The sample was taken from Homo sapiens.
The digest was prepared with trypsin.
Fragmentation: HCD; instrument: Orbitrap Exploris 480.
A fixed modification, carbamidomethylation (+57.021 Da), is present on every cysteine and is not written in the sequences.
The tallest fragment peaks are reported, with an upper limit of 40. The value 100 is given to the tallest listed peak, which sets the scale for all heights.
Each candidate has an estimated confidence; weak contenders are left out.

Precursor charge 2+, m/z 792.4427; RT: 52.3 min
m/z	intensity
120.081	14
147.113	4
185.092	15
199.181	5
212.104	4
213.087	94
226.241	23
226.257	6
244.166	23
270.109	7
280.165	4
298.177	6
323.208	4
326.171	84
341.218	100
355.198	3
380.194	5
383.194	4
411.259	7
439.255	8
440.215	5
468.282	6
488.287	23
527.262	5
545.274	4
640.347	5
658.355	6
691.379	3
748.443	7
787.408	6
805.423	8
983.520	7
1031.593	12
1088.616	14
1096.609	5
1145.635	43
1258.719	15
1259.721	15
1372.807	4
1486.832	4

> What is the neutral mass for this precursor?
It comes to 1582.871 Da, via (m/z − 1.00728) × 2.

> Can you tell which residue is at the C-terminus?
The residue is lysine (K).

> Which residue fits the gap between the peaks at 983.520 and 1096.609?
Subtraction gives 113.089, which matches the residue mass of leucine or isoleucine (L/I) (113.084).

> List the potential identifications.
PDLLGGPSVFIFPPK
Match confidence: firm, 99%

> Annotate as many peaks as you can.
120.081 immonium F | 147.113 y1 | 185.092 a2 | 212.104 int(GGP) | 213.087 b2 | 244.166 y2 | 298.177 a3 | 323.208 y3-H2O | 326.171 b3 | 341.218 y3 | 411.259 a4 | 439.255 b4 | 488.287 y4 | 691.379 int(PSVFIF) | 748.443 y6 | 983.520 b10 | 1031.593 y9 | 1088.616 y10 | 1096.609 b11 | 1145.635 y11 | 1258.719 y12 | 1259.721 y12 iso1 | 1486.832 y14

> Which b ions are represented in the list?
b2, b3, b4, b10 and b11.